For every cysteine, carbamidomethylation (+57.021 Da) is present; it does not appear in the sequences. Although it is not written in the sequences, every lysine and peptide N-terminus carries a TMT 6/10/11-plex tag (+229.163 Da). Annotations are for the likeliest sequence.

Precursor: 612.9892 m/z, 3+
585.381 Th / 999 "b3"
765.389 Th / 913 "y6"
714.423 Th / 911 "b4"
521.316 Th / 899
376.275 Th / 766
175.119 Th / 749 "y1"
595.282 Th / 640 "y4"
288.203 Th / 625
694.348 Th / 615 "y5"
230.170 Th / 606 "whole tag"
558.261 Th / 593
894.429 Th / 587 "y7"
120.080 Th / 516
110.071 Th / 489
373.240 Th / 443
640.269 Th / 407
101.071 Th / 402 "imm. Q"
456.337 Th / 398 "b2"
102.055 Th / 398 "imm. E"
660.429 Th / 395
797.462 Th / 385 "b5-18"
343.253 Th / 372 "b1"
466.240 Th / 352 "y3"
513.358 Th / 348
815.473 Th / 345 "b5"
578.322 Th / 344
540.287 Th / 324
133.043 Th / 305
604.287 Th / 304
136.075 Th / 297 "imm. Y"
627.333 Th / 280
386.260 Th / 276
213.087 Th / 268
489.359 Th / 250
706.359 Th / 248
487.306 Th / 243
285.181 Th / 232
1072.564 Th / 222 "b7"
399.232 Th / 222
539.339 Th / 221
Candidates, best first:
1) ILEETQEAVEYQR: firm, 99%
Precursor mass error: -0.6 ppm
Matched intensity: 51%
Bond coverage: 11 of 12
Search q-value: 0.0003
Taxon: Felis catus
Order not fixed by the main ion series: Y11-Q12

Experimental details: Material from Felis catus was analysed. Sample details: material: kidney cortex. The proteins were cleaved with trypsin. Instrument for these spectra: Orbitrap Fusion Lumos.